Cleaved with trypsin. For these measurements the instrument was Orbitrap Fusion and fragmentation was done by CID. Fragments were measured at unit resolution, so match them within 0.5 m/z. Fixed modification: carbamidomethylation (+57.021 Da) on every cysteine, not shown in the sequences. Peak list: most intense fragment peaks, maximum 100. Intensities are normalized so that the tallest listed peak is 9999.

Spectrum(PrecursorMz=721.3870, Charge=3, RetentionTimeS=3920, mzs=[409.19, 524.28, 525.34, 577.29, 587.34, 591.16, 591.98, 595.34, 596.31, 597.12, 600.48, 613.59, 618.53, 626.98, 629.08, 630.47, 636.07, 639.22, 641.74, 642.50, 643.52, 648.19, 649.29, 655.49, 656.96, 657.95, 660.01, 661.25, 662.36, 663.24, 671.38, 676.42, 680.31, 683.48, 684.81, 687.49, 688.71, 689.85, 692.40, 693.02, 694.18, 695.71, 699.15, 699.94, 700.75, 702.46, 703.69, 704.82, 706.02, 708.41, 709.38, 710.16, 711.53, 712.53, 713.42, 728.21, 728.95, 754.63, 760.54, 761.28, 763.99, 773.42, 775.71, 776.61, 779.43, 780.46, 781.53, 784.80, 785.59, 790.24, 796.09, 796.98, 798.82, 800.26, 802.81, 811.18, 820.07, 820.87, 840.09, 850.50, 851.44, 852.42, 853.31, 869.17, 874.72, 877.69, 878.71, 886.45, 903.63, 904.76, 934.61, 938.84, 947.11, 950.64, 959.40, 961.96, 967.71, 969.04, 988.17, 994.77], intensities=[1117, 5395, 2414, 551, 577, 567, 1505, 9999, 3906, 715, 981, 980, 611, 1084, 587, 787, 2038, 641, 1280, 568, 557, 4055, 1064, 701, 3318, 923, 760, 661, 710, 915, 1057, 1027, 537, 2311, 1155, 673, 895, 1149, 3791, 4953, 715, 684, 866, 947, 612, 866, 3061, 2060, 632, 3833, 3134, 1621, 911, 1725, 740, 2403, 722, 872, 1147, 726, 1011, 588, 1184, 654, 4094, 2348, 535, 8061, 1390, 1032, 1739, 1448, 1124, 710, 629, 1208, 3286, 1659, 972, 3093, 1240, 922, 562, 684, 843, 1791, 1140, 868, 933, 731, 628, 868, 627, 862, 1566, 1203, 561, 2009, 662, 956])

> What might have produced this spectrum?
LGALASGRADEASLAALADYAR [very high, 99%]

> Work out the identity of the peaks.
m/z 409.19: y3
m/z 524.28: y4
m/z 595.34: y5
m/z 708.41: y6
m/z 779.43: y7
m/z 850.50: y8
m/z 600.48: b13^2
m/z 656.96: b14^2
m/z 692.40: b15^2
m/z 728.21: b16^2
m/z 784.80: b17^2
m/z 820.07: b18^2
m/z 877.69: b19^2
m/z 994.77: b21^2
m/z 577.29: y5-H2O
m/z 683.48: y13^2 or b15-H2O^2
m/z 525.34: y4 13C
m/z 596.31: y5 13C
m/z 851.44: y8 13C